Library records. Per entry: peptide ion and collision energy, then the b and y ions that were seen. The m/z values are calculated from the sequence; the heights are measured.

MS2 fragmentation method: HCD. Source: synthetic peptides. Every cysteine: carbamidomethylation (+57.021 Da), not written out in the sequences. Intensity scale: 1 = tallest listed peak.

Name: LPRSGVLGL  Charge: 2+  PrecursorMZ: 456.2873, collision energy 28
132.102 0.43 y(1) | 189.123 1.00 y(2) | 302.207 0.14 y(3) | 305.687 0.05 b(6)^2 | 362.229 0.02 b(7)^2
367.245 0.03 b(3) | 390.740 0.04 b(8)^2 | 399.745 0.06 y(8)^2 | 511.299 0.04 b(5) | 610.367 0.89 b(6)
701.430 0.05 y(7) | 723.451 0.93 b(7) | 780.473 0.45 b(8) | 798.483 0.19 y(8)

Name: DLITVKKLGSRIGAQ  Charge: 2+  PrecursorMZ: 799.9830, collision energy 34
147.076 0.14 y(1) | 218.114 0.04 y(2) | 229.118 0.71 b(2) | 275.135 0.01 y(3) | 342.202 0.35 b(3)
388.219 0.03 y(4) | 443.250 0.42 b(4) | 465.280 0.06 y(9)^2 | 529.327 0.19 y(10)^2 | 542.318 0.05 b(5)
544.320 0.04 y(5) | 578.862 0.07 y(11)^2 | 606.377 0.03 b(11)^2 | 629.385 0.26 y(12)^2 | 631.352 0.10 y(6)
662.919 0.03 b(12)^2 | 685.928 0.13 y(13)^2 | 688.374 0.69 y(7) | 691.430 0.03 b(13)^2 | 726.948 0.06 b(14)^2
742.470 0.10 y(14)^2 | 798.508 0.08 b(7) | 801.458 0.90 y(8) | 911.592 0.11 b(8) | 929.553 1.00 y(9)
968.614 0.02 b(9) | 1057.648 0.83 y(10) | 1156.716 0.28 y(11) | 1257.764 0.39 y(12) | 1370.848 0.04 y(13)

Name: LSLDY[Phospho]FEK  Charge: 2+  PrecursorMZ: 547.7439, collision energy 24
147.113 0.05 y(1) | 201.123 0.49 b(2) | 276.155 0.02 y(2) | 314.207 0.01 b(3) | 423.224 0.03 y(3)
429.234 0.06 b(4) | 447.686 0.45 y(6)^2 | 491.202 0.14 y(7)^2 | 666.253 0.14 y(4) | 672.264 0.02 b(5)
781.280 0.48 y(5) | 894.365 1.00 y(6) | 948.375 0.03 b(7) | 981.396 0.82 y(7)

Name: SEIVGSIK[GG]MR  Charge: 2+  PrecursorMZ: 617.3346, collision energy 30
175.119 0.04 y(1) | 217.082 0.53 b(2) | 306.159 0.04 y(2) | 330.166 0.36 b(3) | 403.221 0.01 y(6)^2
429.234 0.03 b(4) | 452.755 0.04 y(7)^2 | 486.256 0.02 b(5) | 509.297 0.03 y(8)^2 | 548.297 0.09 y(3)
661.381 0.07 y(4) | 748.413 0.15 y(5) | 805.435 1.00 y(6) | 904.503 0.57 y(7) | 1017.587 0.12 y(8)

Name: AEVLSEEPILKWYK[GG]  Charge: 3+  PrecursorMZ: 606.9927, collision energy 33
201.087 1.00 b(2) | 261.156 0.46 y(1) | 300.155 0.35 b(3) | 413.239 0.04 b(4) | 424.219 0.19 y(2)
531.311 0.23 y(7)^2 | 610.298 0.17 y(3) | 738.393 0.27 y(4) | 760.411 0.04 y(11)^2 | 851.477 0.29 y(5)
964.561 0.09 y(6) | 1061.614 0.56 y(7) | 1190.657 0.03 y(8) | 1319.699 0.03 y(9) | 1406.731 0.05 y(10)

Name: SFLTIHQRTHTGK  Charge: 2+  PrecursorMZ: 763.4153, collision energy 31
147.113 0.09 y(1) | 204.134 0.08 y(2) | 235.108 0.55 b(2) | 305.182 0.34 y(3) | 348.192 0.22 b(3)
442.241 0.08 y(4) | 449.239 0.27 b(4) | 482.757 0.30 y(8)^2 | 539.299 0.22 y(9)^2 | 543.289 0.08 y(5)
562.324 0.05 b(5) | 589.823 0.33 y(10)^2 | 611.328 0.18 b(10)^2 | 646.365 0.35 y(11)^2 | 661.852 0.20 b(11)^2
690.363 0.28 b(12)^2 | 699.382 0.84 b(6) | 719.899 0.04 y(12)^2 | 827.441 0.55 b(7) | 964.507 1.00 y(8)
983.542 0.12 b(8) | 1077.591 0.27 y(9) | 1084.590 0.09 b(9) | 1178.639 0.31 y(10) | 1221.649 0.25 b(10)
1291.723 0.08 y(11) | 1322.696 0.03 b(11)

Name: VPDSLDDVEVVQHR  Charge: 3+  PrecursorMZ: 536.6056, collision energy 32
156.593 0.02 y(2)^2 | 175.119 0.23 y(1) | 197.128 0.10 b(2) | 220.622 0.02 y(3)^2 | 270.156 0.16 y(4)^2
312.178 0.24 y(2) | 319.690 0.16 y(5)^2 | 384.212 0.10 y(6)^2 | 399.187 0.02 b(4) | 433.746 0.08 y(7)^2
440.236 0.63 y(3) | 491.259 0.05 y(8)^2 | 539.305 1.00 y(4) | 548.773 0.12 y(9)^2 | 605.315 0.11 y(10)^2
627.298 0.06 b(6) | 638.373 0.71 y(5) | 706.344 0.42 y(12)^2 | 742.325 0.50 b(7) | 754.871 0.40 y(13)^2
767.416 0.71 y(6) | 841.394 0.09 b(8) | 866.484 0.14 y(7) | 970.436 0.21 b(9) | 981.511 0.14 y(8)
1069.505 0.04 b(10) | 1096.538 0.20 y(9) | 1209.622 0.03 y(10) | 1296.632 0.03 b(12) | 1411.681 0.03 y(12)

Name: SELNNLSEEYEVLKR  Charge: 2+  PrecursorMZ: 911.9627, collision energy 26
175.119 0.24 y(1) | 217.082 0.30 b(2) | 303.214 0.15 y(2) | 330.166 0.12 b(3) | 416.298 0.26 y(3)
444.209 0.11 b(4) | 515.366 0.16 y(4) | 558.252 0.17 b(5) | 633.340 0.02 y(10)^2 | 644.409 0.11 y(5)
671.336 0.29 b(6) | 690.362 0.11 y(11)^2 | 747.383 0.40 y(12)^2 | 758.368 0.04 b(7) | 803.925 0.66 y(13)^2
807.472 0.20 y(6) | 868.447 0.05 y(14)^2 | 887.411 0.03 b(8) | 936.515 0.26 y(7) | 1016.453 0.04 b(9)
1065.557 0.25 y(8) | 1152.589 1.00 y(9) | 1265.674 0.25 y(10) | 1308.559 0.02 b(11) | 1379.717 0.15 y(11)
1407.627 0.03 b(12) | 1493.759 0.08 y(12) | 1520.712 0.02 b(13) | 1606.844 0.02 y(13)

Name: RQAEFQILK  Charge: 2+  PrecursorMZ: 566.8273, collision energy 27
147.113 0.62 y(1) | 260.197 0.73 y(2) | 285.167 0.02 b(2) | 316.661 0.06 b(5)^2 | 356.204 0.02 b(3)
373.281 0.15 y(3) | 380.690 0.47 b(6)^2 | 437.233 0.34 b(7)^2 | 485.247 0.24 b(4) | 493.775 0.06 b(8)^2
501.340 0.03 y(4) | 632.315 0.16 b(5) | 648.408 0.08 y(5) | 760.374 0.84 b(6) | 848.488 0.02 y(7)
873.458 1.00 b(7) | 976.546 0.05 y(8) | 986.542 0.60 b(8)

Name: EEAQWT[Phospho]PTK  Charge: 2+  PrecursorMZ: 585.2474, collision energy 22
147.113 0.08 y(1) | 248.160 0.04 y(2) | 259.092 0.24 b(2) | 330.130 0.04 b(3) | 345.213 0.28 y(3)
420.686 0.21 y(6)^2 | 456.205 0.28 y(7)^2 | 458.188 0.06 b(4) | 526.227 0.59 y(4) | 712.307 1.00 y(5)
840.365 0.13 y(6) | 911.402 0.50 y(7)

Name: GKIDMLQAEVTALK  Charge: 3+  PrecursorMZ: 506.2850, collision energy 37
147.113 0.46 y(1) | 186.124 0.39 b(2) | 260.197 0.52 y(2) | 299.208 0.16 b(3) | 331.234 0.43 y(3)
414.235 0.36 b(4) | 430.248 0.05 y(8)^2 | 432.282 0.79 y(4) | 531.350 0.73 y(5) | 545.275 0.89 b(5)
629.329 0.04 b(12)^2 | 658.359 0.49 b(6) | 660.393 0.49 y(6) | 731.430 1.00 y(7) | 786.418 0.14 b(7)
859.488 0.17 y(8)

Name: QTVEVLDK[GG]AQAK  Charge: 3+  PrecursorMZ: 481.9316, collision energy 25
147.113 0.17 y(1) | 218.150 0.28 y(2) | 230.114 0.11 b(2) | 329.182 0.11 b(3) | 330.195 0.28 y(5)^2
346.208 0.20 y(3) | 387.709 0.52 y(6)^2 | 417.246 0.74 y(4) | 444.251 1.00 y(7)^2 | 458.225 0.15 b(4)
493.785 0.51 y(8)^2 | 514.275 0.01 b(8)^2 | 549.793 0.21 b(9)^2 | 557.293 0.23 b(5) | 558.306 0.42 y(9)^2
607.841 0.27 y(10)^2 | 649.341 0.02 b(11)^2 | 658.364 0.07 y(11)^2 | 659.383 0.32 y(5) | 774.410 0.83 y(6)
785.404 0.03 b(7) | 887.495 0.31 y(7) | 986.563 0.08 y(8) | 1115.605 0.03 y(9)

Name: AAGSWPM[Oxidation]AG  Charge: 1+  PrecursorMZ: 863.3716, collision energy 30
147.076 0.03 y(2) | 287.135 0.03 b(4) | 294.112 0.08 y(3) | 391.165 1.00 y(4) | 473.214 0.02 b(5)
577.244 0.06 y(5)

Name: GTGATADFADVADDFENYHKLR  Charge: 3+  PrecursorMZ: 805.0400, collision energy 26
159.076 0.11 b(2) | 175.119 0.08 y(1) | 216.098 0.05 b(3) | 287.135 0.17 b(4) | 288.203 0.07 y(2)
388.183 0.09 b(5) | 415.735 0.02 y(6)^2 | 416.298 0.08 y(3) | 459.220 0.06 b(6) | 553.357 0.09 y(4)
553.791 0.04 y(8)^2 | 574.247 0.04 b(7) | 611.304 0.07 y(9)^2 | 668.818 0.06 y(10)^2 | 704.336 0.20 y(11)^2
716.420 0.03 y(5) | 721.315 0.03 b(8) | 753.870 0.21 y(12)^2 | 811.384 0.30 y(13)^2 | 830.463 0.05 y(6)
846.902 0.55 y(14)^2 | 907.379 0.01 b(10) | 920.437 0.54 y(15)^2 | 959.506 0.06 y(7) | 977.950 1.00 y(16)^2
1013.469 0.86 y(17)^2 | 1063.993 0.84 y(18)^2 | 1077.485 0.03 b(12) | 1099.511 0.11 y(19)^2 | 1106.574 0.11 y(8)
1120.000 0.04 b(21)^2 | 1128.022 0.39 y(20)^2 | 1221.601 0.09 y(9) | 1336.628 0.11 y(10) | 1407.665 0.17 y(11)
1506.734 0.04 y(12) | 1621.760 0.04 y(13) | 1692.798 0.03 y(14)